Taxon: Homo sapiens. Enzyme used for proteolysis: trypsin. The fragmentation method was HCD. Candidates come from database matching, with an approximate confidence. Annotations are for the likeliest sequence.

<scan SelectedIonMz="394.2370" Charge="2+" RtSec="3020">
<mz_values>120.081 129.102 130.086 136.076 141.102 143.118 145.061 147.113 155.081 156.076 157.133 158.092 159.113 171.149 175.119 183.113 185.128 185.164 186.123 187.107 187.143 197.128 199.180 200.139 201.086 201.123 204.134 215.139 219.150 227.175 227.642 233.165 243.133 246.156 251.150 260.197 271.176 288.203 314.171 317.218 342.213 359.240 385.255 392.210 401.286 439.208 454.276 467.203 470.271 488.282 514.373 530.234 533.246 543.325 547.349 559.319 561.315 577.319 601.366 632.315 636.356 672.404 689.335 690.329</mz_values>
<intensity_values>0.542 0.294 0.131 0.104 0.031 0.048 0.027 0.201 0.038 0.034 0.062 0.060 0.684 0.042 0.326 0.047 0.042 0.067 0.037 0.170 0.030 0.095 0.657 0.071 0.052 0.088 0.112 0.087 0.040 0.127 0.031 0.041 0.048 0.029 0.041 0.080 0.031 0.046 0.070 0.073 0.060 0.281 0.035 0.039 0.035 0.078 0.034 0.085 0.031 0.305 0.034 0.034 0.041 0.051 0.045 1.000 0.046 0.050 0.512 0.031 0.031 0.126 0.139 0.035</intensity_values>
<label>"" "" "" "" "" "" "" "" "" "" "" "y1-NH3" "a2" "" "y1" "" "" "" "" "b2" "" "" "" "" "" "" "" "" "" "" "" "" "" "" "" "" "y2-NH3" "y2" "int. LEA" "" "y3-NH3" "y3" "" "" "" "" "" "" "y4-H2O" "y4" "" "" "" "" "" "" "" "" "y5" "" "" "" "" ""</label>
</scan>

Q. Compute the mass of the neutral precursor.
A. Neutral mass = 2 × (m/z − 1.00728) = 786.459 Da.

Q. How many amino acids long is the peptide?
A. Residue count: 7.

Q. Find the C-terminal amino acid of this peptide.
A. Arginine, symbol R.

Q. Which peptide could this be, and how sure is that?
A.
1) SVLEAIR - highly likely

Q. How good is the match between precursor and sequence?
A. Referenced to the computed m/z of 394.2373, the error is -0.6 ppm.